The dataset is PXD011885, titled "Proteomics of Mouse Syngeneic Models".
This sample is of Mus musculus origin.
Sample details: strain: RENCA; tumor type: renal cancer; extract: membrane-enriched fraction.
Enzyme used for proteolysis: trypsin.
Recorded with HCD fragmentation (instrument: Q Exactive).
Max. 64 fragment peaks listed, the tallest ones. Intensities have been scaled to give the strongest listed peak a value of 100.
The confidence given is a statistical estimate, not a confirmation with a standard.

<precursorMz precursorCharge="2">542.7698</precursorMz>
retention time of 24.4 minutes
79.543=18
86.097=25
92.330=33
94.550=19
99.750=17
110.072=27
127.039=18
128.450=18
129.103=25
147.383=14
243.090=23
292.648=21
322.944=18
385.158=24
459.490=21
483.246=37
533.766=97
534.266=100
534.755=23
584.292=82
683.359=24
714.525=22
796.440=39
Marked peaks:
* 483.246 = y4
* 584.292 = y5 +T
* 292.648 = y5^2
* 683.359 = y6 +V
* 796.440 = y7 +L
* 385.158 = b3-NH3
* 533.766 = p-H2O^2
* 534.266 = p-NH3^2
* 86.097 = imm(L/I)
* 110.072 = imm(H)
Match: QC[+57.0215]LVTHNGR, almost certain, 99%
Modified residues: carbamidomethylation on C2 | Calculated mass: 1083.5244 Da | Error: +0.6 ppm | Explained intensity: 64%